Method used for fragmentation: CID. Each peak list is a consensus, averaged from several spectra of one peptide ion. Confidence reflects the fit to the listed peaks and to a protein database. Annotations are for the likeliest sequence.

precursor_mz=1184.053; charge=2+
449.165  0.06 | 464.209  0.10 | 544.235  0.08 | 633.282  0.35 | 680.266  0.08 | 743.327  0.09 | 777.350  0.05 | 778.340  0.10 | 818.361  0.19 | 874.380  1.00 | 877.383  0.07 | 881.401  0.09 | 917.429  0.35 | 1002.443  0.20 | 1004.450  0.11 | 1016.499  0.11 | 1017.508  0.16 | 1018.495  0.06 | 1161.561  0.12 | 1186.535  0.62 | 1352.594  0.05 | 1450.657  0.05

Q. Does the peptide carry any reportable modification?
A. Yes, the peptide carries oxidation on M3.

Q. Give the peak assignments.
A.
  449.165 b4
  464.209 y4
  544.235 b5-H2O
  633.282 b6
  743.327 b7-H2O
  777.350 y7
  818.361 b8
  874.380 y8
  917.429 b9
  1002.443 y9
  1016.499 b10
  1161.561 b11-H2O
  1450.657 y12

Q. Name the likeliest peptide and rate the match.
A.
  DVM(+15.99)SLAQGVVYWQPPESAMDK | 99%

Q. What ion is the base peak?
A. Peak at m/z 874.380, assigned y8: the last 8 residues (PPESAMDK), charge 1+.